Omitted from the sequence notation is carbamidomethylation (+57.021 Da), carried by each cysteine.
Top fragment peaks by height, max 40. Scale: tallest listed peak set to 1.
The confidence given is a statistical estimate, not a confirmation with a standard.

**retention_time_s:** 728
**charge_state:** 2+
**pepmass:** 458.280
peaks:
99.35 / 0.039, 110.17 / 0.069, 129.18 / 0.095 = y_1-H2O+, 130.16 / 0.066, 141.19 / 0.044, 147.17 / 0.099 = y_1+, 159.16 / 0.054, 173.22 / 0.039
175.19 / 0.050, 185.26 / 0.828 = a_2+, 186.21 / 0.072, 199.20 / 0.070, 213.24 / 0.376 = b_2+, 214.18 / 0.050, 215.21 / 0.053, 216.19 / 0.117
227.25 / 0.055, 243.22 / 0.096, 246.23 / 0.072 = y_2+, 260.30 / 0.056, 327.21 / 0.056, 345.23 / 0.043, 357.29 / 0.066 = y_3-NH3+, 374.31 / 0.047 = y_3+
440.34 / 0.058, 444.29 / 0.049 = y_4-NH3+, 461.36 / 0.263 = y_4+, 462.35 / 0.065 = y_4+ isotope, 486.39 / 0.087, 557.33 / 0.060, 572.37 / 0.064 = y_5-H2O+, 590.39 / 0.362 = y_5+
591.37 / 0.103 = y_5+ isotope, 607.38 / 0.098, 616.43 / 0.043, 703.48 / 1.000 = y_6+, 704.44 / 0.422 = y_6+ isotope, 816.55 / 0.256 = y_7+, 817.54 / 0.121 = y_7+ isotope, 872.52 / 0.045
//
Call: VLLESQVK
Chance of being right: 0.99
Molecular formula: C41H74N10O13
Bond coverage: 7 of 7
Protein: Alkyl hydroperoxide reductase/ Thiol specific antioxidant/ Mal allergen (Nmar_1496, A9A4T8)
Precursor neutral mass: 914.545 Da
Stretches of unproven order: none

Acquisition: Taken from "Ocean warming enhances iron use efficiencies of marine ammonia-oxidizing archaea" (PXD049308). Taxon: Nitrosopumilus maritimus SCM1. Mid-exponential cells; proteins extracted by modified bead-beating method, trypsin digested; LC-MS/MS on Dionex nanoLC coupled to Thermo Orbitrap Fusion. Sample details: strain: SCM1; material: whole cells; medium: trace metal clean medium with 1 mM ammonia. Cleavage enzyme: trypsin. Data were collected on Orbitrap Fusion. Fragment masses are of low resolution, good to about 0.5 m/z.